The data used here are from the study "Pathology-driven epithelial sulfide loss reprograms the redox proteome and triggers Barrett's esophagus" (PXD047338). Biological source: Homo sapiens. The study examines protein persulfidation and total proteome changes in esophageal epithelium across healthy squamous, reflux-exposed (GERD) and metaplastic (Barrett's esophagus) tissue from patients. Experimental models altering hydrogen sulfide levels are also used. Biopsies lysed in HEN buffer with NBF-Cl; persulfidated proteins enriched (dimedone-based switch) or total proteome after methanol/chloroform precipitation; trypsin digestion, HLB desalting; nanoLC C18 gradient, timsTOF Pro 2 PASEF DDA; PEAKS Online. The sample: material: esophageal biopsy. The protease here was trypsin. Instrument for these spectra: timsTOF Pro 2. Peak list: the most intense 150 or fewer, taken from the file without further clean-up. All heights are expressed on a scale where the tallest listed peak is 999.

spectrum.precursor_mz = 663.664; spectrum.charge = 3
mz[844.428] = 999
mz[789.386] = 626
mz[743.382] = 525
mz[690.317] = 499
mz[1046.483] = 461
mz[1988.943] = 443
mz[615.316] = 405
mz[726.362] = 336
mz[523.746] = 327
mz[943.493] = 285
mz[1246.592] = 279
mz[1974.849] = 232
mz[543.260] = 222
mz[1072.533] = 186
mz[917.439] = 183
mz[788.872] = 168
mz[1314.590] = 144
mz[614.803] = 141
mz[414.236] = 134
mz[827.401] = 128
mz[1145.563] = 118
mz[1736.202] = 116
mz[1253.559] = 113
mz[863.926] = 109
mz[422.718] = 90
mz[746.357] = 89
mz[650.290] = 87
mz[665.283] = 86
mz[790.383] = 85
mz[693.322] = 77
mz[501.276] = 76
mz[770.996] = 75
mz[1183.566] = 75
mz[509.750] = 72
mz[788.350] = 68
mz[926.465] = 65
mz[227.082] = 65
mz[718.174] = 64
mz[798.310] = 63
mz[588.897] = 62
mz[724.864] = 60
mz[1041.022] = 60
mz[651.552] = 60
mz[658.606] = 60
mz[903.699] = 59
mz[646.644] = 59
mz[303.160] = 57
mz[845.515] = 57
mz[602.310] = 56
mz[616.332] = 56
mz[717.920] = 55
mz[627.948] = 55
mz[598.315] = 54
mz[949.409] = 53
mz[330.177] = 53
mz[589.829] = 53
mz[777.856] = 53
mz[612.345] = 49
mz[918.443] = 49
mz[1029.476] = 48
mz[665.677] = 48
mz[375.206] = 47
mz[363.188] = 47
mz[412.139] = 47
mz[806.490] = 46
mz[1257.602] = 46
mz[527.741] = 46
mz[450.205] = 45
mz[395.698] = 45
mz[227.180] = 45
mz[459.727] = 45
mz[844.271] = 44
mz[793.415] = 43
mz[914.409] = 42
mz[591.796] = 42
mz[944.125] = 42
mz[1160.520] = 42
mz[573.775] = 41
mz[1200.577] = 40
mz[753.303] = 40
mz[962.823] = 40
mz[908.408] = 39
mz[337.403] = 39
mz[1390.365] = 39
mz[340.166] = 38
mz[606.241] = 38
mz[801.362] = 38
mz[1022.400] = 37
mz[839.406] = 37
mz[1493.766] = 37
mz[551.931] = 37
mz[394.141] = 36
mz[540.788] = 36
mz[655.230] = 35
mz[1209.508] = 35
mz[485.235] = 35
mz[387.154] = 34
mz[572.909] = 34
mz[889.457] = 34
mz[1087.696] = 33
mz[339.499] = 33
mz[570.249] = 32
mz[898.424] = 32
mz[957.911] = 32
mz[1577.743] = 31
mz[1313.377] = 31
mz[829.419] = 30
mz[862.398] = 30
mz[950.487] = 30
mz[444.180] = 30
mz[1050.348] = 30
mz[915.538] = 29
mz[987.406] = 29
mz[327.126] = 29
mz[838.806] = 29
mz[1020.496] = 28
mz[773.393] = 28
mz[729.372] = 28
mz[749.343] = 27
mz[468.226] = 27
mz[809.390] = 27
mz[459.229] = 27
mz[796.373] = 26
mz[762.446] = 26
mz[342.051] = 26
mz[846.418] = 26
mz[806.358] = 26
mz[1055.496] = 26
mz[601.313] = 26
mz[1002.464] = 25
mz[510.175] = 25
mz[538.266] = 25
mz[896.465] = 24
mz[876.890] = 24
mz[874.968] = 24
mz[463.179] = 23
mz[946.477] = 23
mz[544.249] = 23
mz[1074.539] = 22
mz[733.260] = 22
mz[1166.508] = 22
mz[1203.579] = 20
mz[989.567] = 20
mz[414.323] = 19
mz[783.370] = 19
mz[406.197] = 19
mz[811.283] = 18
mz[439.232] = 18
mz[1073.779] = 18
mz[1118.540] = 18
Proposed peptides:
#1 RDDGVFVQEVTQNSPAAR - 99%
PTMs: none; Explained intensity: 54%; Bonds covered: 12 of 17; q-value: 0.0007; From protein: Neuroblast differentiation-associated protein AHNAK (AHNAK, Q09666); Peptide ends: one end was not made by the enzyme
Assigned peaks: y4 = 414.236; y5 = 501.276; y6 = 615.316; y7 = 743.382; y8 = 844.428; y8++ = 422.718; y9 = 943.493; y10 = 1072.533; y11 = 1200.577; y14++ = 773.393; b3 = 387.154; b4 = 444.180; b5 = 543.260; b6 = 690.317; b7 = 789.386; b8 = 917.439; b8++ = 459.229; b9 = 1046.483; b9++ = 523.746; b10 = 1145.563; b11 = 1246.592; y7-NH3 = 726.362; y7-H2O++ = 363.188; y8-NH3 = 827.401; y9-NH3 = 926.465; y10-NH3 = 1055.496; y11-NH3 = 1183.566; y11-H2O++ = 591.796; y15-NH3++ = 793.415; y17-NH3++ = 908.408; b9-NH3 = 1029.476; b11-H2O++ = 614.803; b7 isotope = 790.383; b8 isotope = 918.443